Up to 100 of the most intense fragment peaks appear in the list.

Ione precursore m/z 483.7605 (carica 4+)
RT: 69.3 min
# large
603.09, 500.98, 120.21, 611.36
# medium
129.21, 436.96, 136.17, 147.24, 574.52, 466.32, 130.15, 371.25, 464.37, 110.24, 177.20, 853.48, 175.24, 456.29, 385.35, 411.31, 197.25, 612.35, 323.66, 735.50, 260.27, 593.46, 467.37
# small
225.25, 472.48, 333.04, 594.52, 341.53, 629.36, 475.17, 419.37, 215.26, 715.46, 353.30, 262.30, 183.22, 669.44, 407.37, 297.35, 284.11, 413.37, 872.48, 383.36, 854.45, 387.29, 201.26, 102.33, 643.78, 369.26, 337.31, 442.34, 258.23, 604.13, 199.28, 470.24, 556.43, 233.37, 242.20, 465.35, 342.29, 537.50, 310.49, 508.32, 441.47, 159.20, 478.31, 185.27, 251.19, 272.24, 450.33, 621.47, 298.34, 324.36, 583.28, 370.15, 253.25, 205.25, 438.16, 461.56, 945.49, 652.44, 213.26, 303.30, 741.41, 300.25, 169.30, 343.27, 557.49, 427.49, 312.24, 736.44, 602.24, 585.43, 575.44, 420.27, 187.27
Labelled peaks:
147.24 → y1
260.27 → y2
407.37 → y3
508.32 → y4
621.47 → y5
735.50 → y6
872.48 → y7
436.96 → y7 2+
500.98 → y9 2+
574.52 → y10 2+
603.09 → y11 2+
652.44 → y12 2+
371.25 → b3
629.36 → b5
129.21 → y1-H2O
225.25 → b2-H2O
353.30 → b3-H2O
611.36 → b5-H2O
215.26 → a2
110.24 → immonium H
120.21 → immonium F
612.35 → b5-H2O M+1
736.44 → y6 M+1
Hits:
* ELKEEVGFGAHNLTFLK - 99%
PTMs: none | Mass error: -1.2 ppm | Explained intensity: 43% | Precursor neutral mass: 1931.013 Da | Order not shown by the fragments: E1-K3, G9-A10

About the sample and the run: The sample: organism: Salmonella enterica serovar Typhimurium; material: cells; medium: M9CA medium with glucose. Enzyme used for proteolysis: trypsin. Acquisition was done on Orbitrap Fusion Lumos. Fragment m/z values are accurate only to about 0.5.